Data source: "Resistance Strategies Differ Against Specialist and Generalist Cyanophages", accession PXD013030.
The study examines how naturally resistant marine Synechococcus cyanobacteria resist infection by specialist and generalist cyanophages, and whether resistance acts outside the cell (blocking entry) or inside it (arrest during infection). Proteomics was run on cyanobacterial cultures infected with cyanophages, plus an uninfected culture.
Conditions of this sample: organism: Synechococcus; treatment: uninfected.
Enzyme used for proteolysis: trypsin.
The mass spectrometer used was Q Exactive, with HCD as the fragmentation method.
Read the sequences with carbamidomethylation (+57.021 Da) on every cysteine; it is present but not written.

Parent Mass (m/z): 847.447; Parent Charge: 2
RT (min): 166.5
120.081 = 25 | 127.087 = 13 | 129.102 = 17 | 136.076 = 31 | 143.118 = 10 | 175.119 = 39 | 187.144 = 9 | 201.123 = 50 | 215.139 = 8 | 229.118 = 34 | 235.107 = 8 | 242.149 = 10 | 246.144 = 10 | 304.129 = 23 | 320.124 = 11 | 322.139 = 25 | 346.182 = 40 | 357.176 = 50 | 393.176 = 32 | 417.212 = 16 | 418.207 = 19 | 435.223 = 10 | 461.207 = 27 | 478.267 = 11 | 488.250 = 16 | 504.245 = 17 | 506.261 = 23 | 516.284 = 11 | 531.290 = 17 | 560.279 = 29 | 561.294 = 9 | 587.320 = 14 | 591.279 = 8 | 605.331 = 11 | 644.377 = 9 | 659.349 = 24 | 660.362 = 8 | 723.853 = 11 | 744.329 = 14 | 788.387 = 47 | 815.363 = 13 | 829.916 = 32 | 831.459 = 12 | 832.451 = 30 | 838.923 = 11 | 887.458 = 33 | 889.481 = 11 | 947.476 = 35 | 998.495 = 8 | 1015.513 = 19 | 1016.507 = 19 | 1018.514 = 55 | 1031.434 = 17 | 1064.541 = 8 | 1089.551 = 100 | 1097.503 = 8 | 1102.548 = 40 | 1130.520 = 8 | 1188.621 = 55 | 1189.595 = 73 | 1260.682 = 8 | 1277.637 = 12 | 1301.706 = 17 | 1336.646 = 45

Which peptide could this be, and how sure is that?
ASYALVAADSTILNER (good, 90%)

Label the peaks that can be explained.
1089.551 → y10
1018.514 → y9
1188.621 → y11
357.176 → internal-LNE
175.119 → y1
947.476 → y8
393.176 → b4
136.076 → imm Y
832.451 → y7
322.139 → b3
304.129 → b3-H2O
506.261 → b5
418.207 → y3
531.290 → y4
1301.706 → y12
488.250 → b5-H2O
587.320 → b6-H2O
838.923 → parent-NH3++
605.331 → b6
478.267 → a5
435.223 → internal-SYAL
242.149 → internal-VAA
644.377 → y5